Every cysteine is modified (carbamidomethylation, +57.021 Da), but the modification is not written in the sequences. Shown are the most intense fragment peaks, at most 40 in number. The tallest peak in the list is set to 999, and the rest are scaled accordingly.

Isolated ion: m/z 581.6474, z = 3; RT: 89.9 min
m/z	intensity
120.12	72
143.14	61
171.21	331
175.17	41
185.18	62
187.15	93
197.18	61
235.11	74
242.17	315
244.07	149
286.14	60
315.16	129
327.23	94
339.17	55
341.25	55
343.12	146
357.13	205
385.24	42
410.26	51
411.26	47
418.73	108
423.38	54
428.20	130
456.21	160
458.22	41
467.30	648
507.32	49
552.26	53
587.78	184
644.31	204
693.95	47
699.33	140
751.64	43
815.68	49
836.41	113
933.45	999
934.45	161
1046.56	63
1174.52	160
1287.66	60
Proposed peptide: LGADVIGAIPHFEFTR
Conf.: 99%
Modified residues: none
Formula: C81H123N21O22
Backbone bonds with an ion: 13 of 15
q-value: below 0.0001
Precursor neutral mass: 1741.920 Da
Stretches of unproven order: G7-A8, F14-T15
Ion assignments:
* 933.45 = y7
* 467.30 = y7++
* 171.21 = b2
* 242.17 = b3
* 357.13 = b4
* 644.31 = y11++
* 587.78 = y10++
* 934.45 = y7 M+1
* 1174.52 = y10
* 456.21 = b5
* 699.33 = y5
* 428.20 = a5
* 836.41 = y6
* 418.73 = y6++
* 120.12 = F immonium
* 1046.56 = y8
* 143.14 = a2
* 1287.66 = y11
* 339.17 = b4-H2O
* 423.38 = y3
* 552.26 = y4
* 815.68 = y15++
* 693.95 = y12++
* 751.64 = y13++
* 175.17 = y1

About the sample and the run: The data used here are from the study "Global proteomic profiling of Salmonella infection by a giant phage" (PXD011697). Sampled organism(s): Salmonella phage SPN3US. The peptides come from proteins digested with trypsin. MS instrument: Orbitrap Fusion Lumos. Fragment m/z values are accurate only to about 0.5.